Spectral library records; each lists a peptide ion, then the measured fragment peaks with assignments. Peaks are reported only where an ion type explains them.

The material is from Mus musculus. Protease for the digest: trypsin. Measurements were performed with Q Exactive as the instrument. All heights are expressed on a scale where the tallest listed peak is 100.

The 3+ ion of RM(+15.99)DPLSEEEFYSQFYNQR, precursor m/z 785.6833
175.119|21.4 <y1>
183.113|7.9 <internal LS-18>
201.123|37.1 <internal LS>
259.094|11.1 <internal EE>
355.171|16.7 <b3-64>
400.193|13.8 <y3-17>
417.221|33.7 <y3>
419.171|21.0 <b3>
580.283|67.1 <y4>
629.310|19.6 <b5>
727.354|65.6 <y5>
845.377|20.8 <b7>
855.409|33.9 <y6>
942.438|100.0 <y7>
974.427|35.5 <b8>
1039.464|19.8 <b9-64>
1103.474|51.5 <b9>
1105.507|39.0 <y8>
1250.543|33.5 <b10>
Assignment confidence: 99%

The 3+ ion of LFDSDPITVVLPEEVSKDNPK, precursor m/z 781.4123
183.149|22.7 <internal PI-28>
185.165|12.1 <internal VL-28>
199.107|2.9 <internal PE-28>
201.124|11.5 <internal TV>
211.145|14.0 <internal PI>
213.160|8.4 <internal VL>
227.103|5.4 <internal PE>
233.165|81.1 <a2>
244.165|11.7 <y2>
261.160|25.2 <b2>
263.102|10.7 <internal FD>
294.181|25.8 <internal PIT-18>
300.084|7.1 <internal DSD-18>
300.119|3.4 <internal SDP>
300.192|13.2 <internal TVV>
312.193|20.4 <internal PIT>
318.094|6.8 <internal DSD>
356.146|10.8 <internal PEE>
358.209|7.0 <y3>
376.186|14.8 <b3>
411.261|21.8 <internal PITV>
415.145|3.3 <internal DSDP>
445.207|3.2 <b4-18>
455.215|7.6 <internal PEEV>
465.163|8.4 <internal FDSD>
473.238|5.9 <y4>
510.330|20.0 <internal PITVV>
571.789|19.0 <y10(2+)>
578.248|7.0 <b5>
601.327|3.3 <y5>
623.414|7.4 <internal PITVVL>
628.340|6.1 <y11(2+)>
670.339|3.5 <y6-18>
688.361|15.6 <y6>
777.924|5.3 <y14(2+)>
778.421|5.7 <y14(2+)+i>
787.429|3.1 <y7>
882.993|10.2 <y16(2+)>
916.479|6.8 <y8>
940.496|3.1 <y17(2+)>
988.500|3.2 <b9>
1045.510|6.3 <y9>
1125.551|6.4 <y10-17>
1142.572|100.0 <y10>
1255.655|29.9 <y11>
1354.729|28.5 <y12>
1453.790|9.3 <y13>
1554.859|14.6 <y14>
Assignment confidence: 99%